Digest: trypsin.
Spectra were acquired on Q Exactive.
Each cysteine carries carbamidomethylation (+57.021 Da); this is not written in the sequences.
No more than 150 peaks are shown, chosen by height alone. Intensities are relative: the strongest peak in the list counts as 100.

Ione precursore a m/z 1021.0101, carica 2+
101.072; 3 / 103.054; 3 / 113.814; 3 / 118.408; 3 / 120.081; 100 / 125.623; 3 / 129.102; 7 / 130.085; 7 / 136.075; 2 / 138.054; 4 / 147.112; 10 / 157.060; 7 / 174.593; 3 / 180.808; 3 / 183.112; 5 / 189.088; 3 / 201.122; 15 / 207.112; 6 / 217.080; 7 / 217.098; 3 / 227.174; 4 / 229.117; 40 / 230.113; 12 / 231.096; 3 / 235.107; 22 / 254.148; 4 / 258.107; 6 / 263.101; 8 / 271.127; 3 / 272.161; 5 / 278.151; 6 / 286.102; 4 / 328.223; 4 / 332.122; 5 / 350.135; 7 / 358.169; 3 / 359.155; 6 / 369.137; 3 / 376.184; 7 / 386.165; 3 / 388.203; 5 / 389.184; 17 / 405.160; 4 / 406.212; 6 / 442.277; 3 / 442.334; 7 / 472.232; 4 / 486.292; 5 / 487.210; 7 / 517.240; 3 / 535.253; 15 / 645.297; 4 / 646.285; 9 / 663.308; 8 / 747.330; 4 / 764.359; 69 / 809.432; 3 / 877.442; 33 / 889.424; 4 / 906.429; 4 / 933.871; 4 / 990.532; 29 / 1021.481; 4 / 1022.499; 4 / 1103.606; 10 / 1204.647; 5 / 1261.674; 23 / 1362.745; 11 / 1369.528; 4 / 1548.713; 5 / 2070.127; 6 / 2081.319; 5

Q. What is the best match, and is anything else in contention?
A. LDFSSETGTLLITQEQMK 99%

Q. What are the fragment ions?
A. 147.112 = y1, 278.151 = y2, 406.212 = y3, 535.253 = y4, 663.308 = y5, 764.359 = y6, 877.442 = y7, 990.532 = y8, 1103.606 = y9, 1204.647 = y10, 1261.674 = y11, 1362.745 = y12, 229.117 = b2, 376.184 = b3, 129.102 = y1-18, 130.085 = y1-17, 389.184 = y3-17, 517.240 = y4-18, 645.297 = y5-18, 646.285 = y5-17, 747.330 = y6-17, 358.169 = b3-18, 201.122 = a2, 189.088 = internal SE-28, 207.112 = internal FS-28, 217.080 = internal SE, 217.098 = internal FS-18, 227.174 = internal LL, 230.113 = internal TQ, 231.096 = internal ET, 235.107 = internal FS, 254.148 = internal GTL-18, 258.107 = internal QE, 263.101 = internal DF, 272.161 = internal GTL, 328.223 = internal TLL, 332.122 = internal DFS-18, 350.135 = internal DFS, 359.155 = internal TQE, 386.165 = internal QEQ, 405.160 = internal SSET, 487.210 = internal TQEQ, 101.072 = imm. Q, 120.081 = imm. F